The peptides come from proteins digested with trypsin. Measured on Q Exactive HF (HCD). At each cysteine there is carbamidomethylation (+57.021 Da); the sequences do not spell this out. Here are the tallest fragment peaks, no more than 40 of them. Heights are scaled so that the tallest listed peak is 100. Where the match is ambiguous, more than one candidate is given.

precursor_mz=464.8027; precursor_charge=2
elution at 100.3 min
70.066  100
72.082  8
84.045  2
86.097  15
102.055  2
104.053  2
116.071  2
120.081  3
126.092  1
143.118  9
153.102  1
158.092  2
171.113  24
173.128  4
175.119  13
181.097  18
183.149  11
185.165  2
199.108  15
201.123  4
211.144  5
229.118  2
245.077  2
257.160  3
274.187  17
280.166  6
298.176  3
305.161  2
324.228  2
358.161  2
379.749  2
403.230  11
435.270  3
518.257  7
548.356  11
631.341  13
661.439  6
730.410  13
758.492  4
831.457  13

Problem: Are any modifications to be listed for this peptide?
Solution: No, none to report.

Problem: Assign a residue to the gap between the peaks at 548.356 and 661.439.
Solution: A gap of 113.083 fits leucine or isoleucine (L/I), residue mass 113.084.

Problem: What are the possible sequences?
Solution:
1) GLPLLIFR, 99%

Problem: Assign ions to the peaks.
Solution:
- 175.119: y(1)
- 435.270: y(3)
- 548.356: y(4)
- 661.439: y(5)
- 758.492: y(6)
- 379.749: y(6)^2
- 171.113: b(2)
- 158.092: y(1)-NH3
- 305.161: y(2)-NH3
- 153.102: b(2)-H2O
- 143.118: a(2)
- 183.149: internal LP-CO
- 211.144: internal LP
- 324.228: internal LPL
- 70.066: imm P
- 86.097: imm L/I
- 120.081: imm F

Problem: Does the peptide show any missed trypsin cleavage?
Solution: No site was missed.

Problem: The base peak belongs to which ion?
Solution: Peak at m/z 70.066, assigned imm P: the immonium ion of proline.

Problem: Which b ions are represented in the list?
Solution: b2.